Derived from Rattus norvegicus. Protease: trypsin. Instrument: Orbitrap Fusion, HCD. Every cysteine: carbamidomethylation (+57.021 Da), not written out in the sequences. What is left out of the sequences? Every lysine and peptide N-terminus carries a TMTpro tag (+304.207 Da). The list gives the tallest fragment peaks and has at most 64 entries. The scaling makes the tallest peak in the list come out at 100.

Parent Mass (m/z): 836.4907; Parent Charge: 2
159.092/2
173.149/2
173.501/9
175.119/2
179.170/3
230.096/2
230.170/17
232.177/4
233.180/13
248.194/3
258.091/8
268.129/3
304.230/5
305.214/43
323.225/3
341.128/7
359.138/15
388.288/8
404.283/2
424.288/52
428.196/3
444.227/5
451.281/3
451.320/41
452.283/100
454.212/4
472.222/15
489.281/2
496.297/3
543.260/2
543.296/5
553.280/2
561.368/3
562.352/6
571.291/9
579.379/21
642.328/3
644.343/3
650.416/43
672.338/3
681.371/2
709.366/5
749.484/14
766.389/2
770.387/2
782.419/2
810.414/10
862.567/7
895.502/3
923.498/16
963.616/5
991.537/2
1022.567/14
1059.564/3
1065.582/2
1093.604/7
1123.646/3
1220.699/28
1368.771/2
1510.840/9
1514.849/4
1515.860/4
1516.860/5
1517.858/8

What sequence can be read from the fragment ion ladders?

For precursor m/z 836.4907 and charge 2+: neutral mass 1670.967 Da.

The y ions, taken from the C-terminus, build up from water plus a proton (19.018):
y1 451.320: +432.302 = K(+304.21)
y2 579.379: +128.059 = Q
y3 650.416: +71.037 = A
y4 749.484: +99.068 = V
y5 862.567: +113.083 = L/I
y6 963.616: +101.049 = T
y7 1123.646: +160.030 = C(+57.02)
y8 1220.699: +97.053 = P
Delta (MH+ - last y): 451.28 = F with the terminal +304.21

The b-ion series, read from the N-terminus, with a start of 1.007 (one proton):
b1 452.283: +451.276 = F with the terminal +304.21
b3 709.366: +257.083 = perhaps C(+57.02) + P, or E + Q (order unknown)
b4 810.414: +101.048 = T
b5 923.498: +113.084 = L/I
b6 1022.567: +99.069 = V
b7 1093.604: +71.037 = A
From the last b ion to the whole peptide (MH+ - H2O): 560.36 = perhaps K(+304.21) + Q (order unknown)

The peptide in the match is FPCTLVAQK, at 1670.967 Da by calculation. The masses do not tell L from I, so that choice is not read from the ladders.

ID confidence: 0.99
Matched peaks: 451.320 y1, 579.379 y2, 650.416 y3, 749.484 y4, 862.567 y5, 963.616 y6, 1123.646 y7, 1220.699 y8, 452.283 b1, 709.366 b3, 810.414 b4, 923.498 b5, 1022.567 b6, 1093.604 b7, 561.368 y2-H2O, 562.352 y2-NH3, 424.288 a1, 681.371 a3, 782.419 a4, 895.502 a5, 230.096 int PC-CO, 258.091 int PC, 341.128 int PCT-H2O, 359.138 int PCT, 472.222 int PCTL, 571.291 int PCTLV, 642.328 int PCTLVA, 305.214 whole tag